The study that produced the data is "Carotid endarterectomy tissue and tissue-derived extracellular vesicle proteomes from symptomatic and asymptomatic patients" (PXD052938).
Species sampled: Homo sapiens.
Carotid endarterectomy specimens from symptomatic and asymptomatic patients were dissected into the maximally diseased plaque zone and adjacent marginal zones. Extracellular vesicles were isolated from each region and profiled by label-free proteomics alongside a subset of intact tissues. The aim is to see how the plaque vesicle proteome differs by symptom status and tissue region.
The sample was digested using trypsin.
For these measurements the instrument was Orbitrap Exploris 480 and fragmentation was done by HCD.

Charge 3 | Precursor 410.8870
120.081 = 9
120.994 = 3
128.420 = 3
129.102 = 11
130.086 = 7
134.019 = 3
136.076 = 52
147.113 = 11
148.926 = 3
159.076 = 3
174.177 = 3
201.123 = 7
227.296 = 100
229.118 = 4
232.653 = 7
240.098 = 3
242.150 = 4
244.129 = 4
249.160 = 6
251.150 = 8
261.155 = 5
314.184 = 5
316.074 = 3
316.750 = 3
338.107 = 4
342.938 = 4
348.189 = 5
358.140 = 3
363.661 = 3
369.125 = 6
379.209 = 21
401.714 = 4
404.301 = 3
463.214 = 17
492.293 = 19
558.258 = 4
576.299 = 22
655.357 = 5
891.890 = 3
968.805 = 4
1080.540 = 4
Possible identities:
* IHQLYLDSNK, probability 99%
Calculated mass: 1229.6404 Da
Error: -1.0 ppm
Bonds covered: 8 of 9
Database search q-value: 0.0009
Specificity: one end was not made by the enzyme
Residues the ladder does not order: I1-H2
Peak assignments: y1-H2O (129.102), y1-NH3 (130.086), imm. Y (136.076), y1 (147.113), int. LD-CO (201.123), int. LD (229.118), int. QL (242.150), y2-NH3 (244.129), b2 (251.150), y2 (261.155), y3 (348.189), b3 (379.209), y4 (463.214), b4 (492.293), y5 (576.299), b5 (655.357)